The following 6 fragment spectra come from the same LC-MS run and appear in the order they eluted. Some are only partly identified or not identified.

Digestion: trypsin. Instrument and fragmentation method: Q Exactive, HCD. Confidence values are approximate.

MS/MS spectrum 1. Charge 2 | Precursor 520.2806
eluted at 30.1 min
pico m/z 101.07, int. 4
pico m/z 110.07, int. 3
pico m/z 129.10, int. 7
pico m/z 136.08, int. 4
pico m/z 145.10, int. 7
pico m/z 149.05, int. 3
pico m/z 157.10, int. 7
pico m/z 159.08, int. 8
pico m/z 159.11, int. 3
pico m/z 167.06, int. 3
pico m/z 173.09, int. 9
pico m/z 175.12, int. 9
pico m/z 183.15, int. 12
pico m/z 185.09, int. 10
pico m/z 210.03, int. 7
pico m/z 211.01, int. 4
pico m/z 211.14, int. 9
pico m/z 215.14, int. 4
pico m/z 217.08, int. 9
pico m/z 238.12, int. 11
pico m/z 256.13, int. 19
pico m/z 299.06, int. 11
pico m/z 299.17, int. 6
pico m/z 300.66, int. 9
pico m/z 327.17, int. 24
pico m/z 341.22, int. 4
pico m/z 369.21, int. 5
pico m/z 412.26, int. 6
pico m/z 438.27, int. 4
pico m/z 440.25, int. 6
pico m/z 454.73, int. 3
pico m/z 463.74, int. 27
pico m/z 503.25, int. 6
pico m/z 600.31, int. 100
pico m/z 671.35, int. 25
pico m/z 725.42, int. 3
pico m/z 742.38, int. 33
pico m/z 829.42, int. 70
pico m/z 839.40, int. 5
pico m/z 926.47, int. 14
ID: LPSAAPAGAER
P(correct): 0.99
Assignments: internal PS-CO = 157.10, internal SA = 159.08, y1+ = 175.12, a2+ = 183.15, internal PS = 185.09, b2+ = 211.14, internal PSA-H2O = 238.12, internal PSA = 256.13, y6++ = 300.66, internal PSAA = 327.17, a4+ = 341.22, b4+ = 369.21, b5+ = 440.25, y10-H2O++ = 454.73, y10++ = 463.74, y6+ = 600.31, y7+ = 671.35, y8+ = 742.38, y9+ = 829.42, y10+ = 926.47

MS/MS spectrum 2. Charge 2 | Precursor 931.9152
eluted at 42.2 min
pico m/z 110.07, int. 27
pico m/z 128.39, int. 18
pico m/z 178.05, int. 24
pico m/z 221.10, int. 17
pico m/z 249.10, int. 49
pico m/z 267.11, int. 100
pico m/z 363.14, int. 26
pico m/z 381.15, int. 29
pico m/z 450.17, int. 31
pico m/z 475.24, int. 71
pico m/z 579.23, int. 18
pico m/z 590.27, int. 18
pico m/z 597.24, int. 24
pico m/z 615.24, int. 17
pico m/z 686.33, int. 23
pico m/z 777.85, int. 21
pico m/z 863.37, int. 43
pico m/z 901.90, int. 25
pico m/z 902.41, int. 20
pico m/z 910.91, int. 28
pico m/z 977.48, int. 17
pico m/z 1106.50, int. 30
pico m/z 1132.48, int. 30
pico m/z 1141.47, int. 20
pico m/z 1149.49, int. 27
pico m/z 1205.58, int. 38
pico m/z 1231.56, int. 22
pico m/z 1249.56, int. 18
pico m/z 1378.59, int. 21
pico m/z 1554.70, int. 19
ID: EHNSFVERC[Carbamidomethyl]IDWNR as its M+1 isotope
P(correct): 0.80
Assignments: immonium H = 110.07, b2-H2O+ = 249.10, b2+ = 267.11, b3-H2O+ = 363.14, b3+ = 381.15, b4-H2O+ = 450.17, y3+ = 475.24, y4+ = 590.27, b5-H2O+ = 597.24, y5-NH3+ = 686.33, y6+ = 863.37, b9-H2O+ = 1141.47

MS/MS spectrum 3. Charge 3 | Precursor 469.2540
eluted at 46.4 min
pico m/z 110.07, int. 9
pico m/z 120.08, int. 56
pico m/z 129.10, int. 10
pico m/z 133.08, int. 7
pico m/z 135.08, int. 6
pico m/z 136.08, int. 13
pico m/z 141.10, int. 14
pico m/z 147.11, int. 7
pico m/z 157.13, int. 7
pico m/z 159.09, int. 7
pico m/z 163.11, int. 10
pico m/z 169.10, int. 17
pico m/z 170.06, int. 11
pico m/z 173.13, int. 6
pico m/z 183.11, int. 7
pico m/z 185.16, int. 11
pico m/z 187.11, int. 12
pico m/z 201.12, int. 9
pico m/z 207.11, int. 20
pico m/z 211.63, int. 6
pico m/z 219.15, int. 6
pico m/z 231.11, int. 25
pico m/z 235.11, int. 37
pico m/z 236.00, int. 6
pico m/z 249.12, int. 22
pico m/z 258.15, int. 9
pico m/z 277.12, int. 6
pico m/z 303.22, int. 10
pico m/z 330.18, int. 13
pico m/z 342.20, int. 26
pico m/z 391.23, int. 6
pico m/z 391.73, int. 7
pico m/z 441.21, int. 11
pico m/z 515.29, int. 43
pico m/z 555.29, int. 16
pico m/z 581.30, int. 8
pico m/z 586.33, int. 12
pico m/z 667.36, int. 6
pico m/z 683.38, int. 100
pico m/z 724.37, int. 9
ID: EFLSFVPAPDRK
P(correct): 0.99
Assignments: immonium F = 120.08, y1-H2O+ = 129.10, internal PA-CO = 141.10, y1+ = 147.11, internal PA = 169.10, internal LS-CO = 173.13, internal LS-H2O = 183.11, internal LS = 201.12, internal SF-CO = 207.11, internal SF = 235.11, a2+ = 249.12, y4++ = 258.15, b2+ = 277.12, y2+ = 303.22, y6++ = 342.20, y7++ = 391.73, y4+ = 515.29, y5+ = 586.33, y6+ = 683.38

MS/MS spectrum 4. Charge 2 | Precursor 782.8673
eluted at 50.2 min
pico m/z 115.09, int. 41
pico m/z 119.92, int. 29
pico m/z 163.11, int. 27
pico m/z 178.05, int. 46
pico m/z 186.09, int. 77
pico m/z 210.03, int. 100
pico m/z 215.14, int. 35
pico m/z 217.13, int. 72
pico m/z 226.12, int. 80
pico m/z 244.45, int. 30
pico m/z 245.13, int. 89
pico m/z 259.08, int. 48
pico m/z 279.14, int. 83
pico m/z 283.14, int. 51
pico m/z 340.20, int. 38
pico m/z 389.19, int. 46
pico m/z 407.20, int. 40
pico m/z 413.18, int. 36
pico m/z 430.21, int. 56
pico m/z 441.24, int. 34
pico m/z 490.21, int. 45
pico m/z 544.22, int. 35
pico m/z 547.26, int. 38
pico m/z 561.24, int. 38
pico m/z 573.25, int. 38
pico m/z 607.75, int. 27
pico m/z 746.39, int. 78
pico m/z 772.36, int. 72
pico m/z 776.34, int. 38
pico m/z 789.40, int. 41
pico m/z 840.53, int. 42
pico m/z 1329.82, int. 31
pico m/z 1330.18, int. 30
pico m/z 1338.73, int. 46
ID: ANPFMNTPQRQ[Deamidated]M[Oxidation]L
P(correct): 0.60
Could also be: ANPFMNTPQ[Deamidated]RQM[Oxidation]L (0.30)
Assignments for the leading candidate: b2+ = 186.09, y2-CH4SO+ = 215.14, y2+ = 279.14, b3+ = 283.14, b4-NH3+ = 413.18, b4+ = 430.21, internal NPFM = 490.21, b5-NH3+ = 544.22, y4-NH3+ = 547.26, b5+ = 561.24, y6-NH3+ = 772.36, b7+ = 776.34, y6+ = 789.40

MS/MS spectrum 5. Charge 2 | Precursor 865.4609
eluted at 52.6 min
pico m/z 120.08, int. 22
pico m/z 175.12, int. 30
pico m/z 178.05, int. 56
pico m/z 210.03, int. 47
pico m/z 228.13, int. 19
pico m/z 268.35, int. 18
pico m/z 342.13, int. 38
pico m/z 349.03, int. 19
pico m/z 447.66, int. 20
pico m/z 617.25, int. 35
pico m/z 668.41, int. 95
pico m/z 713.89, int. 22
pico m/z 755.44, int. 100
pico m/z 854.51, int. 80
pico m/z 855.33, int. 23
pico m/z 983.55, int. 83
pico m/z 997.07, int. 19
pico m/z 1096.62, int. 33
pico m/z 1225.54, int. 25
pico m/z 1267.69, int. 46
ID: LDSFGNLEVSPPVTVR
P(correct): 0.90
Assignments: immonium F = 120.08, y1+ = 175.12, internal NL = 228.13, b6-NH3+ = 617.25, y6+ = 668.41, y7+ = 755.44, y8+ = 854.51, y9+ = 983.55, y10+ = 1096.62, y12+ = 1267.69

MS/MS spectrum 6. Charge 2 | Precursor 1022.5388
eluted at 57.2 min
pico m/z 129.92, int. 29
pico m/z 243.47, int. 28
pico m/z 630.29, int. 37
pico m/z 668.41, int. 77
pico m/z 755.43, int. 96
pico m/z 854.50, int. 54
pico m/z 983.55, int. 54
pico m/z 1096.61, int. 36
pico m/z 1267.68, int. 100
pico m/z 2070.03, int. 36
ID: GISGLDSFGNLEVSPPVTVR
P(correct): 0.90
Assignments: y6+ = 668.41, y7+ = 755.43, y8+ = 854.50, y9+ = 983.55, y12+ = 1267.68